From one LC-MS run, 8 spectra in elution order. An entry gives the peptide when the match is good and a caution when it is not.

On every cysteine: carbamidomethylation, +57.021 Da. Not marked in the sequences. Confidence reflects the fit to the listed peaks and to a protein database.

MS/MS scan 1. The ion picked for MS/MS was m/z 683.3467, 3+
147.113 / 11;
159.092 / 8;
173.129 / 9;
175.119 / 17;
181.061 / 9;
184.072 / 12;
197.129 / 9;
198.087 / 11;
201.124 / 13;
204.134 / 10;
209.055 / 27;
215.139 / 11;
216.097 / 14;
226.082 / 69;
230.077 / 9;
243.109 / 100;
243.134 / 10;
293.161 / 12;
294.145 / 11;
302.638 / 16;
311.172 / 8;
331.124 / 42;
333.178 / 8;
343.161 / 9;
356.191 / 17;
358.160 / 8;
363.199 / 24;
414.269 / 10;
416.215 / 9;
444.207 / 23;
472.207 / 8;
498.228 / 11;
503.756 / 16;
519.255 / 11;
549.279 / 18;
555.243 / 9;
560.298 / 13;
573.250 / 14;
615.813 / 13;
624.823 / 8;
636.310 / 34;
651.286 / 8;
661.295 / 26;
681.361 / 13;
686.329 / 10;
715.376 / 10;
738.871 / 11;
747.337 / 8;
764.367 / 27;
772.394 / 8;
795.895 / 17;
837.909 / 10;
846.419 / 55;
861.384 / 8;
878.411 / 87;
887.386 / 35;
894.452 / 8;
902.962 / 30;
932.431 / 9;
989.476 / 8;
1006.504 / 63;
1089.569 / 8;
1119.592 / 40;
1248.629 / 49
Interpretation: NQITNDIEIKNQSWSTR with an M+1 precursor
Est. probability: 0.99
PTMs: none
Chemical formula: C86H139N27O31
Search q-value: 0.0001
Ion assignments: {"243.11": "b2", "878.41": "y7", "226.08": "b2-NH3", "1006.50": "y8", "846.42": "y14^2", "1248.63": "y10", "331.12": "int. TND", "1119.59": "y9", "636.31": "y5", "902.96": "y15^2", "764.37": "y6", "363.20": "y3", "444.21": "int. ITND", "549.28": "y4", "356.19": "b3", "795.90": "y13^2", "175.12": "y1", "503.76": "y8^2", "216.10": "int. TN", "681.36": "y11^2", "560.30": "y9^2", "615.81": "y10-H2O^2", "215.14": "int. IT", "198.09": "int. TN-H2O", "738.87": "y12^2", "837.91": "y14-NH3^2", "243.13": "int. IE", "230.08": "int. ND", "197.13": "int. IT-H2O", "343.16": "int. NDI", "747.34": "y6-NH3", "472.21": "int. NDIE", "989.48": "y8-NH3", "624.82": "y10^2", "159.09": "immonium W", "894.45": "y15-NH3^2", "861.38": "y7-NH3", "358.16": "int. DIE"}

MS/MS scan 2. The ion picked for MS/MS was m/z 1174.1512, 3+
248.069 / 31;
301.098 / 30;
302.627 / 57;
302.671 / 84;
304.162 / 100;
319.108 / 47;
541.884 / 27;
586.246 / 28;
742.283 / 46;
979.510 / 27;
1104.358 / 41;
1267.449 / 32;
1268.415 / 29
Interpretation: CSACNTSLADRPFATKDDQLYCSDCYDER with an M+2 precursor
Est. probability: 0.55
Ion assignments: {"304.16": "y2", "319.11": "b3", "742.28": "y5", "1104.36": "y8", "1267.45": "y9", "248.07": "b2", "301.10": "b3-H2O"}

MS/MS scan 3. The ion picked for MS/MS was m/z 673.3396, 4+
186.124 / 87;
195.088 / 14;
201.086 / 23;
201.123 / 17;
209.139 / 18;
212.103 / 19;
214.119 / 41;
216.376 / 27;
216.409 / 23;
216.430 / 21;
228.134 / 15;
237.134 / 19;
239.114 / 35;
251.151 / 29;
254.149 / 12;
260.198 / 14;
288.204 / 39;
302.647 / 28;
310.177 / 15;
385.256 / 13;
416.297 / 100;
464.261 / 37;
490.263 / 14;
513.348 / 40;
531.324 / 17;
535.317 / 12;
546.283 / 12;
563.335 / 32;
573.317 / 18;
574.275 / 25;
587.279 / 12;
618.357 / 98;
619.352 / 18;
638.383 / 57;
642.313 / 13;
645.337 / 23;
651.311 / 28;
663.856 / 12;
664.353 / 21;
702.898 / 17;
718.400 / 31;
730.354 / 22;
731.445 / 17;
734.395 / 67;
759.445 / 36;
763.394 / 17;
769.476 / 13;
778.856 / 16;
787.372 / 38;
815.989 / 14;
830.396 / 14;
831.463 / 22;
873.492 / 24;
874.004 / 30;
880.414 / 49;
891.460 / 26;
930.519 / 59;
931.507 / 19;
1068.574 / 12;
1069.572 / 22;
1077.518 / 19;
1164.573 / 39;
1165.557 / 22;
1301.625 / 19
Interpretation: NVIHVNGPVWNSAHSADCISDLRK with an M+1 precursor
Est. probability: 0.99
PTMs: only the fixed ones
Chemical formula: C115H181N37O36S
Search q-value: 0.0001
Ion assignments: {"416.30": "y3", "618.36": "y5", "186.12": "a2", "734.40": "b7", "930.52": "b9", "880.41": "y15^2", "214.12": "b2", "1164.57": "y10", "787.37": "y14^2", "464.26": "b4", "563.34": "b5", "251.15": "int. IH", "651.31": "y11^2", "891.46": "y7", "574.28": "y10-NH3^2", "831.46": "b8", "730.35": "y13^2", "237.13": "int. HV", "1077.52": "y9", "1301.63": "y11", "209.14": "int. HV-CO", "763.39": "b14^2", "201.12": "int. IS", "531.32": "y4", "731.45": "y6", "778.86": "y14-NH3^2", "310.18": "b3-NH3", "642.31": "y11-H2O^2", "587.28": "y15^3", "254.15": "int. GPV"}

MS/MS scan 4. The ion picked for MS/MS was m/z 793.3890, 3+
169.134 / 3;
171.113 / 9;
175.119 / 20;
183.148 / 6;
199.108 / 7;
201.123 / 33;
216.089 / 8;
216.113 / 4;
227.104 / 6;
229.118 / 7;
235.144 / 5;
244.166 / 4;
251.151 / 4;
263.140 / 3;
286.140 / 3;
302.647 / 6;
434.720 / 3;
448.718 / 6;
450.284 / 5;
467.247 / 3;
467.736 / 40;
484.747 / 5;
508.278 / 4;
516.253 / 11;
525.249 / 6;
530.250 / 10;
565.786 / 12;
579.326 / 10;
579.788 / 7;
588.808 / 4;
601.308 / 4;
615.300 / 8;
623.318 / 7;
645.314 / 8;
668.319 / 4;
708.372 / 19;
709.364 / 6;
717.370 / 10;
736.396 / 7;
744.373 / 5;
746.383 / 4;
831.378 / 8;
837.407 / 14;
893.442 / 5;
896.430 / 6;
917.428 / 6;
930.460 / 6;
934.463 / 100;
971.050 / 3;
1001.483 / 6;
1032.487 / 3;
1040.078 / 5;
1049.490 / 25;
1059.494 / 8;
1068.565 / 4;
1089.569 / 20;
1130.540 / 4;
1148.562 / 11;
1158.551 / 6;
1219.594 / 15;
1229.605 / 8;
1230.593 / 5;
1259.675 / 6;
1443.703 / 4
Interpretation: DIKEHLCYVAVDPEEEFKR with an M+1 precursor
Est. probability: 0.99
PTMs: only the fixed ones
Chemical formula: C105H161N27O34S
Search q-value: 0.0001
Ion assignments: {"934.46": "y7", "467.74": "y7^2", "201.12": "a2", "1049.49": "y8", "175.12": "y1", "708.37": "y5", "1219.59": "y10", "837.41": "y6", "565.79": "y9-H2O^2", "1148.56": "y9", "579.33": "y4", "530.25": "b8^2", "171.11": "int. VA", "1059.49": "b8", "1229.61": "b10", "615.30": "b10^2", "736.40": "b6", "199.11": "int. PE-CO", "229.12": "b2", "579.79": "b9^2", "623.32": "b5", "448.72": "b7^2", "1158.55": "b9", "896.43": "b7", "525.25": "y8^2", "227.10": "int. PE", "917.43": "y7-NH3", "450.28": "y3", "235.14": "int. YV-CO", "1130.54": "y9-H2O", "251.15": "int. HL", "1443.70": "b12", "263.14": "int. YV", "286.14": "int. AVD"}

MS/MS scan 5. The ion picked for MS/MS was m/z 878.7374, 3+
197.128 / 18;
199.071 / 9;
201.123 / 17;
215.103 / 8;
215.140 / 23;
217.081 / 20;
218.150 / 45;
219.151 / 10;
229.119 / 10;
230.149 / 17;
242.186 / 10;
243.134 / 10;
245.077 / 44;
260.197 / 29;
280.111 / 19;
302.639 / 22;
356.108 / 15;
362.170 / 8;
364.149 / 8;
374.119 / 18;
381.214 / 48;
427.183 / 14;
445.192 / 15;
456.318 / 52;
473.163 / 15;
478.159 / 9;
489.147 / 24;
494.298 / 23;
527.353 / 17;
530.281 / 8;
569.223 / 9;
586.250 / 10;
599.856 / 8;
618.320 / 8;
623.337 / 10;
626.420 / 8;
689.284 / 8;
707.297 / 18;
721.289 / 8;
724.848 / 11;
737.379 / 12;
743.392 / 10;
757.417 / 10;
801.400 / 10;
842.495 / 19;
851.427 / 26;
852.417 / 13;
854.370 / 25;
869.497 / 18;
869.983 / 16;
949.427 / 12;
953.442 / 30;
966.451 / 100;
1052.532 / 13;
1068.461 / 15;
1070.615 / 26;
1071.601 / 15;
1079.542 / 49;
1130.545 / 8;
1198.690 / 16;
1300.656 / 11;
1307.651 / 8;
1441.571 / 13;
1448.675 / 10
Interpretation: TKCTSEFVDEEDLLDNNELYAK with an M+1 precursor
Est. probability: 0.99
PTMs: only the fixed ones
Chemical formula: C112H173N27O44S
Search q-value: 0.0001
Ion assignments: {"966.45": "y8", "1079.54": "y9", "381.21": "y3", "218.15": "y2", "245.08": "int. DE", "953.44": "b8", "851.43": "y7", "854.37": "b7", "489.15": "int. DEED", "215.14": "int. EL-CO", "494.30": "y4", "217.08": "int. SE", "707.30": "b6", "374.12": "int. DEE", "201.12": "y2-NH3", "230.15": "b2", "356.11": "int. DEE-H2O", "473.16": "int. DNNE", "1068.46": "b9", "1441.57": "b12", "737.38": "y6", "949.43": "y8-NH3", "623.34": "y5", "243.13": "int. EL", "229.12": "int. DL", "199.07": "int. SE-H2O", "478.16": "int. CTSE", "721.29": "b12^2", "1307.65": "y11", "362.17": "int. FVD", "364.15": "int. SEF", "215.10": "int. VD", "689.28": "b6-H2O"}

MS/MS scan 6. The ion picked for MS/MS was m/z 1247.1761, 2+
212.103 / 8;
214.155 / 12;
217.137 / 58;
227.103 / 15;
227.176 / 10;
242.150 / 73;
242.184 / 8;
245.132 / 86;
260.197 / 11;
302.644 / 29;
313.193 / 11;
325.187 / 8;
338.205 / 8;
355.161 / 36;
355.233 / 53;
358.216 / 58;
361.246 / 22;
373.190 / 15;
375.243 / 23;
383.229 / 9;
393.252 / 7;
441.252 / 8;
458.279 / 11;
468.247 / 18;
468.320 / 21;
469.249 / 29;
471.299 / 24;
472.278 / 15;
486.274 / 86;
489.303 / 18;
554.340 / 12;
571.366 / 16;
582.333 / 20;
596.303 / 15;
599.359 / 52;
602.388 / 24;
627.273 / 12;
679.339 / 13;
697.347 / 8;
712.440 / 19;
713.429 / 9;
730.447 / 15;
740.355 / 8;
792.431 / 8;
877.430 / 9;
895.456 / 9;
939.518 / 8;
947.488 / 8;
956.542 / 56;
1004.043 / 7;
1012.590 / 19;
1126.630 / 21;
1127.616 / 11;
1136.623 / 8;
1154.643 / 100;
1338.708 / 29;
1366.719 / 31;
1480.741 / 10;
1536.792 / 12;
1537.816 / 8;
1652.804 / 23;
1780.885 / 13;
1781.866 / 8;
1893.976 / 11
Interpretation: MLLQILKGDNPDPTPEQLQTIK with an M+1 precursor
Est. probability: 0.99
PTMs: none
Chemical formula: C110H186N28O35S
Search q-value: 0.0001
Ion assignments: {"1154.64": "y10", "245.13": "b2", "486.27": "b4", "242.15": "int. LQ", "358.22": "b3", "217.14": "a2", "956.54": "y8", "355.23": "int. LLQ", "599.36": "b5", "355.16": "int. PEQ", "1366.72": "y12", "1338.71": "b12", "469.25": "b4-NH3", "602.39": "y5", "1652.80": "y15", "361.25": "y3", "1126.63": "b10", "468.32": "int. LLQI", "582.33": "b5-NH3", "712.44": "b6", "1012.59": "b9", "468.25": "int. PEQL", "489.30": "y4", "571.37": "a5", "472.28": "y4-NH3", "730.45": "y6", "596.30": "int. PEQLQ", "227.10": "int. PE", "214.16": "int. LQ-CO", "1536.79": "b14", "458.28": "a4", "1893.98": "y17", "260.20": "y2", "227.18": "int. LL", "947.49": "y17^2", "1136.62": "y10-H2O", "212.10": "int. NP", "697.35": "int. PEQLQT", "939.52": "y8-NH3", "242.18": "y2-H2O", "1004.04": "y18^2"}

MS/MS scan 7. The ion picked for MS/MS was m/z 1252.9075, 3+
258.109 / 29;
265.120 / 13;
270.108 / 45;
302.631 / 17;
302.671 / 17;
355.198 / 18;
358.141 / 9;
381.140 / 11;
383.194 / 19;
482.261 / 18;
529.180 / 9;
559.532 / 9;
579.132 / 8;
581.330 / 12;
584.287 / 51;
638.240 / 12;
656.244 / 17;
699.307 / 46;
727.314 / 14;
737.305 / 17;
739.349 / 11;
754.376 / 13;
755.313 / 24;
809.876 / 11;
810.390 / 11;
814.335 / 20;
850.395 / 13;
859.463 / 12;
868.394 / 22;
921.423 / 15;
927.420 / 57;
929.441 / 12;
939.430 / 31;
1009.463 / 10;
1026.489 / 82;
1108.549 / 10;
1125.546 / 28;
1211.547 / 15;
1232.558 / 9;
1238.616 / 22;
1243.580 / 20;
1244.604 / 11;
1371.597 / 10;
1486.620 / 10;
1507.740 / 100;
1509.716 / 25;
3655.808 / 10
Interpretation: EAGCTHVLASNACGGLQEYTQPGDLVVLDDFFDR with an M+2 precursor
Est. probability: 0.60
Close rivals: EAGCTHVLASNACGGLQ(+0.98)EYTQPGDLVVLDDFFDR with an M+1 precursor (0.10); EAGCTHVLASNACGGLQEYTQ(+0.98)PGDLVVLDDFFDR with an M+1 precursor (0.10)
Ion assignments for the first candidate: {"1507.74": "y13", "1026.49": "y8", "927.42": "y7", "584.29": "y4", "699.31": "y5", "270.11": "int. PGD", "939.43": "b9", "258.11": "b3", "1125.55": "y9", "755.31": "b7", "868.39": "b8", "814.34": "y6", "383.19": "int. PGDL", "482.26": "int. PGDLV", "656.24": "b6", "737.31": "b7-H2O", "921.42": "b9-H2O", "1211.55": "b12", "727.31": "a7", "850.40": "b8-H2O", "754.38": "y13^2", "265.12": "int. YT", "638.24": "b6-H2O", "581.33": "int. PGDLVV", "1009.46": "y8-NH3"}

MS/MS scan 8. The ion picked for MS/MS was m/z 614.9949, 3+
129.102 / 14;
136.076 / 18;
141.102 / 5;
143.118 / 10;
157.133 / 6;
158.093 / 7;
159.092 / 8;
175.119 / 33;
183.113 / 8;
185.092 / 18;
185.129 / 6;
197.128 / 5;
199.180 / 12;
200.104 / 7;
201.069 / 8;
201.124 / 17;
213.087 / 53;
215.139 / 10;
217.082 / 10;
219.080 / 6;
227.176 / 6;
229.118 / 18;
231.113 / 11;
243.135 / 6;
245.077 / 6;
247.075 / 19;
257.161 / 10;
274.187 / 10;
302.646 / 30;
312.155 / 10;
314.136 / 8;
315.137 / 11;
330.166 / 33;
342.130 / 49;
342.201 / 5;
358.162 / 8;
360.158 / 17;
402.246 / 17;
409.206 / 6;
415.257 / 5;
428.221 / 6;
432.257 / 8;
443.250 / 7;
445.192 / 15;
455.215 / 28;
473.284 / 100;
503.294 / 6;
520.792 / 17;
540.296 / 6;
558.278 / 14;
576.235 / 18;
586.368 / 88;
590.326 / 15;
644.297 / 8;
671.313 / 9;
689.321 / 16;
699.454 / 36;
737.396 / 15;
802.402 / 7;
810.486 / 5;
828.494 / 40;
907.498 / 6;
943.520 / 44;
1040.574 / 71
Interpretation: MDLTDLIPDELIAQVR with an M+1 precursor
Est. probability: 0.99
PTMs: none
Chemical formula: C80H136N20O27S
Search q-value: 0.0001
Ion assignments: {"473.28": "y4", "586.37": "y5", "1040.57": "y9", "213.09": "int. PD", "342.13": "int. PDE", "943.52": "y8", "828.49": "y7", "699.45": "y6", "175.12": "y1", "330.17": "int. DLT", "455.22": "int. IPDE", "247.08": "b2", "185.09": "int. PD-CO", "229.12": "int. DL", "576.24": "b5", "520.79": "y9^2", "402.25": "y3", "360.16": "b3", "201.12": "int. DL-CO", "689.32": "b6", "445.19": "int. DLTD", "199.18": "int. LI-CO", "257.16": "y2-NH3", "274.19": "y2", "312.16": "int. DLT-H2O", "215.14": "int. LT", "217.08": "int. TD", "671.31": "b6-H2O", "358.16": "int. DEL", "158.09": "y1-NH3", "200.10": "int. AQ", "443.25": "int. LTDL", "802.40": "b7", "245.08": "int. DE", "185.13": "int. IA", "157.13": "int. IA-CO", "227.18": "int. LI", "219.08": "a2", "243.14": "int. EL", "810.49": "y7-H2O", "197.13": "int. LT-H2O", "342.20": "int. DLI"}

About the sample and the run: The sample is from Echinococcus multilocularis. Sample details: material: metacestode vesicle tissue; method: nanoLC C18, Q Exactive, data-dependent label-free. The enzyme used for digestion was trypsin. Which fragmentation method? HCD.